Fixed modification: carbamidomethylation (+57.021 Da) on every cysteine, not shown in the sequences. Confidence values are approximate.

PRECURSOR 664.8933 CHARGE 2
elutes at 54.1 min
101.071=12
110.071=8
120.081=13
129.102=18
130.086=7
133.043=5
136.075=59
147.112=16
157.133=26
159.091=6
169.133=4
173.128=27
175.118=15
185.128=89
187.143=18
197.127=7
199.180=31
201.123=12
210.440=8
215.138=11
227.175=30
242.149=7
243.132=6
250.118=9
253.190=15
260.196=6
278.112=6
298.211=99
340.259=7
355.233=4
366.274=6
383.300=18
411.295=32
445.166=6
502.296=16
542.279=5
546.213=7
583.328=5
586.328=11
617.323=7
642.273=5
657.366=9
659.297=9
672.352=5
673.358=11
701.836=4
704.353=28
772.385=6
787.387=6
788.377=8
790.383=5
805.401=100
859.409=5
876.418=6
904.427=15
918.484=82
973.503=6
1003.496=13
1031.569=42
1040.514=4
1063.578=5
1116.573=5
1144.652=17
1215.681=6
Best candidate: IALLITSDNQIK (prob. 99%)
Modified residues: none | Molecular formula: C59H105N15O19 | Calculated mass: 1327.7711 Da | Error: +0.7 ppm | Intensity explained: 68% | Bond coverage: 10 of 11 | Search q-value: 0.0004 | Source protein: Uncharacterized protein LOC116301202 (LOC116301202, A0A6P8IGY1) | Position in protein: 98-109 | Peptide ends: one end was not made by the enzyme | Order not shown by the fragments: N9-Q10
Fragment ions:
* 101.07 = Imm-Q
* 129.10 = y(1)-H2O
* 130.09 = y(1)-NH3
* 147.11 = y(1)
* 157.13 = a(2)
* 185.13 = b(2)
* 187.14 = IT-CO internal
* 197.13 = IT-H2O internal
* 199.18 = LL-CO internal
* 215.14 = IT internal
* 227.18 = LL internal
* 242.15 = QI internal
* 260.20 = y(2)
* 298.21 = b(3)
* 340.26 = LLI internal
* 383.30 = a(4)
* 411.30 = b(4)
* 445.17 = SDNQ internal
* 502.30 = y(4)
* 617.32 = y(5)
* 704.35 = y(6)
* 787.39 = y(7)-H2O
* 788.38 = y(7)-NH3
* 805.40 = y(7)
* 918.48 = y(8)
* 1031.57 = y(9)
* 1144.65 = y(10)
* 1215.68 = y(11)

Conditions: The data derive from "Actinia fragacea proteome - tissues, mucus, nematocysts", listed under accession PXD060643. Sampled organism(s): Actinia fragacea. Sample conditions: material: nematocysts; extract: SDT buffer protein extract, trypsin digest. Proteolysis was carried out with trypsin. Spectra were acquired on Q Exactive HF.